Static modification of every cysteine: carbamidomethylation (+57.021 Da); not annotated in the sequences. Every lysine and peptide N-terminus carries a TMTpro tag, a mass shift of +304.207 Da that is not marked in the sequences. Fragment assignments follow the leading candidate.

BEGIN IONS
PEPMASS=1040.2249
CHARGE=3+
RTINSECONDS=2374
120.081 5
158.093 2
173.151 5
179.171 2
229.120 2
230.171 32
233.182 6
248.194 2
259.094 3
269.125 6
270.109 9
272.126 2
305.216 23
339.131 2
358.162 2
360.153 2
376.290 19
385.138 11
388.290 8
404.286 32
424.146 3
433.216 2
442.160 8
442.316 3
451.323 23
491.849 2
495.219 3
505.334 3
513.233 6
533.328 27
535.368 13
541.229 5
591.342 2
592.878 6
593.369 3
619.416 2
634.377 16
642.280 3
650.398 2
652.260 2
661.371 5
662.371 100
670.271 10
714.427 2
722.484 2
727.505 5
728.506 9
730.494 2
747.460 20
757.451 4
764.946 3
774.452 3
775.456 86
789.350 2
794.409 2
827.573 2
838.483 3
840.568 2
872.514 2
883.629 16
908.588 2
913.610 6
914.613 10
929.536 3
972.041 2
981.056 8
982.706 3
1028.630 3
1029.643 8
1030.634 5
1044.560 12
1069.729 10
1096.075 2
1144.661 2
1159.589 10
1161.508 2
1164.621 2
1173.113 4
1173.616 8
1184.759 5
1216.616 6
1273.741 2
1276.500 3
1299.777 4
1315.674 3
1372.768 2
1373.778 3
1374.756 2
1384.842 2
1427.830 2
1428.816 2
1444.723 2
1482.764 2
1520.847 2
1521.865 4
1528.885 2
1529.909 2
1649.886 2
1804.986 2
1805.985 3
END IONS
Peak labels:
* 662.371 = b3
* 775.456 = b4
* 404.286 = b1
* 533.328 = b2
* 451.323 = y1
* 305.216 = whole tag
* 747.460 = a4
* 376.290 = a1
* 634.377 = a3
* 883.629 = y2
* 535.368 = y4++
* 1044.560 = b7
* 1069.729 = y4
* 270.109 = PGD internal
* 981.056 = y12++
* 592.878 = y5++
* 1184.759 = y5
* 120.081 = imm. F
* 1299.777 = y6
* 757.451 = b4-H2O
* 838.483 = y9++
* 764.946 = y8++
* 1805.985 = y10 13C
* 505.334 = a2
* 442.316 = y2++
* 982.706 = y3
* 259.094 = EE internal
* 929.536 = b6
* 1427.830 = y7
* 1528.885 = y8
* 619.416 = SVK internal
* 650.398 = y6++
* 229.120 = VE internal
* 872.514 = b5
* 972.041 = y12-H2O++
* 714.427 = y7++
* 1804.986 = y10
* 491.849 = y3++
Best match: VEELPGDNGVEFTQDDSVKK (90%)
Mods: only the fixed ones
Chemical formula: C118[13C]21H223N27[15N]6O46
Monoisotopic mass: 3117.6652 Da
Mass error: -3.9 ppm
Share of listed intensity explained: 65%
Cleavages seen: 18 of 19
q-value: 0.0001
Source protein: F-box only protein 2 (Fbxo2, Q80UW2)
Residues the ladder does not order: G9-V10

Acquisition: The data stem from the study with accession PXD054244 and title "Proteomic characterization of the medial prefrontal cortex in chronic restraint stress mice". The sample was prepared from Mus musculus. The sample: material: medial prefrontal cortex. Proteins were proteolysed with trypsin. Analysis was carried out on Orbitrap Fusion Lumos.